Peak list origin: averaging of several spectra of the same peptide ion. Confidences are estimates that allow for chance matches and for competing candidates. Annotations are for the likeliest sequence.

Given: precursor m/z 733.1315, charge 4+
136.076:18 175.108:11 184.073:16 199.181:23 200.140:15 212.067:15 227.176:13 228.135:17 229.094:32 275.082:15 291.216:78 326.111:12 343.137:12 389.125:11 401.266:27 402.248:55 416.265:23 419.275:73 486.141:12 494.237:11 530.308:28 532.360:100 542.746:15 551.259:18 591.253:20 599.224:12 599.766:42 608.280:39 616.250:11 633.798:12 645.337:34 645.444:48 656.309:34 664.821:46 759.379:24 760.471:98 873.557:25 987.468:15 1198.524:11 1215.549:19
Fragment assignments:
y3	532.360
y5	760.471
y1	291.216
y2	419.275
y2-NH3	402.248
y4	645.444
b5	645.337
int NN	229.094
b4	530.308
y2-H2O	401.266
y6	873.557
b6	759.379
b3	416.265
int II-CO	199.181
b10	1215.549
int LN	228.135
int C[Carbamidomethyl]N	275.082
int LN-CO	200.140
b8	987.468
int II	227.176
int NNN	343.137
int C[Carbamidomethyl]NN	389.125
b10-NH3	1198.524
Proposed peptide: [iTRAQ4plex]-ASLNDNNNNNIIIC[Carbamidomethyl]NNNLDIIQK[iTRAQ4plex] (0.99)
Modified residues: an iTRAQ 4-plex tag on the N-terminus, carbamidomethylation on C14 and an iTRAQ 4-plex tag on K23
Molecular formula: C116[13C]6H205N37[15N]2O42S
Calculated monoisotopic mass: 2928.4967 Da
Share of listed intensity explained: 70%
Bonds covered: 12 of 22

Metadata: Taxon: Plasmodium falciparum. Dissociation method: HCD.